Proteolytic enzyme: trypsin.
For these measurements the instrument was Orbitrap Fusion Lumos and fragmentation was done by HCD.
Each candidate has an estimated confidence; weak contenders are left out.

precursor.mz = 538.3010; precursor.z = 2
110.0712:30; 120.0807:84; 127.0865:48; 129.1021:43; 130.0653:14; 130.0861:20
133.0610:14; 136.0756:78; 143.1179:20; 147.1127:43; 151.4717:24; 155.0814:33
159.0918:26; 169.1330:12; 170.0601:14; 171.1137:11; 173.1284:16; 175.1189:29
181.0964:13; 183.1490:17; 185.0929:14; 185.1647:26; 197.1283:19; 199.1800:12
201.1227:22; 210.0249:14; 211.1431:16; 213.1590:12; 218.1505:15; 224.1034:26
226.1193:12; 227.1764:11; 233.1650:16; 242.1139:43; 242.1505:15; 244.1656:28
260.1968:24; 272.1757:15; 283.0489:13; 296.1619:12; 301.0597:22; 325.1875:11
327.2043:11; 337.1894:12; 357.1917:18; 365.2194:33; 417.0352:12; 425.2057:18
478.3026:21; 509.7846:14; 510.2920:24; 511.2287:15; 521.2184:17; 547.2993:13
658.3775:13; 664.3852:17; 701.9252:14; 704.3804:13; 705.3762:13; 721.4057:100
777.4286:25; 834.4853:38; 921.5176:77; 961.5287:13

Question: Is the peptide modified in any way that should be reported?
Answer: No, nothing to report.

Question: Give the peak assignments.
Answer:
  120.0807 Imm-F
  127.0865 a2
  129.1021 y1-H2O
  130.0861 y1-NH3
  143.1179 internal-LG-CO
  147.1127 y1
  155.0814 b2
  159.0918 Imm-W
  171.1137 internal-LG
  185.0929 internal-PS
  201.1227 y2-NH3
  218.1505 y2
  224.1034 b3-H2O
  242.1139 b3
  337.1894 b4-H2O
  357.1917 internal-LGW
  365.2194 y3
  478.3026 y4
  509.7846 y9²⁺
  664.3852 y5
  704.3804 y6-NH3
  721.4057 y6
  834.4853 y7
  921.5176 y8

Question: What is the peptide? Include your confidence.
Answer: GPSLGWLFAK, probability 99%